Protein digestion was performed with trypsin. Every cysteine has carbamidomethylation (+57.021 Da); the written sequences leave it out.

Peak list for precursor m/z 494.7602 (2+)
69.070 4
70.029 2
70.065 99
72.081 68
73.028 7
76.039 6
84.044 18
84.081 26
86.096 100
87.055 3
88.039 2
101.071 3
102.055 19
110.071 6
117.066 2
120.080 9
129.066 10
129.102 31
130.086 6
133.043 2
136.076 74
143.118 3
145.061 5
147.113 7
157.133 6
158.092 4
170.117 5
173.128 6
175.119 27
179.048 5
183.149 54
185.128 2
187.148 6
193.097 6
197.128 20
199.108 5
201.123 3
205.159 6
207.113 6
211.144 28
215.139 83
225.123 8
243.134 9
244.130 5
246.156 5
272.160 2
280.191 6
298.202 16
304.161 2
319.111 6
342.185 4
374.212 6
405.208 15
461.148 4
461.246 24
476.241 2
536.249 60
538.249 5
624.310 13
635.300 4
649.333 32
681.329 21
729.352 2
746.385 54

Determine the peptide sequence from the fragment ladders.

The precursor's neutral mass is 987.506 Da, given m/z 494.7602 and charge 2+.

y series, C-terminal end first, starting from the mass of water plus a proton (19.018):
y1 175.119: +156.101 = R
y2 304.161: +129.042 = E
y3 405.208: +101.047 = T
y4 536.249: +131.041 = M
y5 649.333: +113.084 = L/I
y6 746.385: +97.052 = P
Last y ion to whole peptide (MH+): 242.13 = a gap, perhaps E + L/I, or K + N

Combined: <gap 242.13>PLMTER. These steps give only the mass of each gap. Mass does not tell L from I, so L stands for either.

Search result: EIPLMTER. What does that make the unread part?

EI weighs 242.127, for the gap of 242.13.
Peptide mass: 987.506 Da (calculated).

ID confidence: very strong
Assignments:
175.12  y1
304.16  y2
405.21  y3
536.25  y4
649.33  y5
746.39  y6
243.13  b2
158.09  y1-NH3
729.35  y6-NH3
225.12  b2-H2O
102.06  a1
215.14  a2
183.15  internal-IP-CO
211.14  internal-IP
342.19  internal-PLM
70.07  imm(P)
84.04  imm(E-H2O)
86.10  imm(L/I)